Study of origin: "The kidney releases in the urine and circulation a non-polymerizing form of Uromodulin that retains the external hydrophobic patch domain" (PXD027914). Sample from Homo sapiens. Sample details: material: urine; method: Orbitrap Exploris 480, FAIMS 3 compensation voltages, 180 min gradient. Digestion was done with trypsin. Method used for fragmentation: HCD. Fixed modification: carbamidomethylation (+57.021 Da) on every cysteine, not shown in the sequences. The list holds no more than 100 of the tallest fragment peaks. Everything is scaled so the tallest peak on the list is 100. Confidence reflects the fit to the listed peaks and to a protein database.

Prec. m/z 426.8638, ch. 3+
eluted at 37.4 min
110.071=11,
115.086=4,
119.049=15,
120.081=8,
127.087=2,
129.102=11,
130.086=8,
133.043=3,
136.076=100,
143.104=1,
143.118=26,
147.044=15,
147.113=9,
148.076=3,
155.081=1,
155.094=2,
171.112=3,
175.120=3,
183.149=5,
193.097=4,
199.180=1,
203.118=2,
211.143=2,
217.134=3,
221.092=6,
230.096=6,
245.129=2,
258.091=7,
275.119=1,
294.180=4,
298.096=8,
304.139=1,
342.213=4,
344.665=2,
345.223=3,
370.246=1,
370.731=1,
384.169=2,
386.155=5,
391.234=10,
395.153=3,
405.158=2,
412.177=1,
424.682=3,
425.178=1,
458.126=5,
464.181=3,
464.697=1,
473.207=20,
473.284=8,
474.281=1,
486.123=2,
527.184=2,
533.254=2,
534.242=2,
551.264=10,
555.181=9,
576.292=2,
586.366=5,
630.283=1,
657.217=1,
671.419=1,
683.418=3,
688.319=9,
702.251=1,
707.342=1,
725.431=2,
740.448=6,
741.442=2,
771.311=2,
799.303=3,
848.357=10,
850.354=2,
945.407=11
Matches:
1. YGLPCHCPFK (99%)
PTMs: only the fixed ones | Precursor mass error: +0.8 ppm | Matched intensity: 73% | Backbone bonds with an ion: 8 of 9 | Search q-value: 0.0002 | Source protein: Ganglioside GM2 activator (GM2A, P17900) | Residues: 132-141 | Termini: one end was not made by the enzyme
Fragment assignments:
110.071,immonium H
120.081,immonium F
129.102,y1-H2O
130.086,y1-NH3
133.043,immonium C(cam)
136.076,immonium Y
143.118,internal GL-CO
147.113,y1
171.112,internal GL
183.149,internal LP-CO
193.097,a2
211.143,internal LP
217.134,internal PF-CO
221.092,b2
230.096,internal PC-CO
245.129,internal PF
258.091,internal PC
294.180,y2
298.096,internal CH
344.665,y5²⁺
391.234,y3
405.158,internal CPF
424.682,y6²⁺
458.126,internal CHC
464.697,y7-NH3²⁺
473.207,y7²⁺
533.254,y4-H2O
534.242,y4-NH3
551.264,y4
555.181,internal PCHC
688.319,y5
799.303,internal PCHCPF
848.357,y6
945.407,y7